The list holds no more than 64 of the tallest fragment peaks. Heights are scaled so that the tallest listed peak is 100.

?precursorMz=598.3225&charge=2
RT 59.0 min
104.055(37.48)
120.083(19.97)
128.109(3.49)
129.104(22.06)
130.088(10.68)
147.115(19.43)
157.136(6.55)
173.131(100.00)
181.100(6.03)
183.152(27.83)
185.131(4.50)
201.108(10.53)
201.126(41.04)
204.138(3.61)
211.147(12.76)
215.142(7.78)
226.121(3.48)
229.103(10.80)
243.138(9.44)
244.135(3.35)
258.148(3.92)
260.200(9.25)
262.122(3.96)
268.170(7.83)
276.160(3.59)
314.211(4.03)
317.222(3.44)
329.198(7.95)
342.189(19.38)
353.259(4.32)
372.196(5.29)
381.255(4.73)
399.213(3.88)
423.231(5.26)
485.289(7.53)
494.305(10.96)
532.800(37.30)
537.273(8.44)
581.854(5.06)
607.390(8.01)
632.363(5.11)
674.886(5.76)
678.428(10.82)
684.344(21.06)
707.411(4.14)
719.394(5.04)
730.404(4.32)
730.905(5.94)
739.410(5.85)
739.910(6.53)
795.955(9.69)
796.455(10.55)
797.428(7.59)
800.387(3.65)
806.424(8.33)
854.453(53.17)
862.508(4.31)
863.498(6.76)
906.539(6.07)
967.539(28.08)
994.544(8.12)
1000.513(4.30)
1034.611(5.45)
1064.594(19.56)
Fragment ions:
147.12 y1
276.16 y2
423.23 y3
537.27 y4
684.34 y5
797.43 y6
854.45 y7
967.54 y8
1064.59 y9
532.80 y9^2+
229.10 b2
342.19 b3
399.21 b4
129.10 y1-H2O
130.09 y1-NH3
258.15 y2-H2O
201.11 a2
183.15 int(PL-CO)
211.15 int(PL)
262.12 int(FN)
268.17 int(PLG)
381.26 int(PLGI)
104.06 Imm-M
120.08 Imm-F
Match: MPLGIFNFEK
Estimated confidence: near certain, 99%
Other contenders: n/a
Formula: C57H86N12O14S
Intensity explained: 52%
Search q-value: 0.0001
Order not shown by the fragments: none
Probably co-isolated: SLLEADKQDLALSFLK, charge 3, m/z 597.68; its peaks: b2 201.13, y2 260.20, b3 314.21, y4 494.31, y5 607.39, y6 678.43, y8 906.54, b9 1000.51

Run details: Sample details: material: bacterial cells; medium: meat simulation medium; time: exponential growth phase. Proteolytic enzyme: trypsin. MS instrument: Q Exactive HF-X | fragmentation: HCD.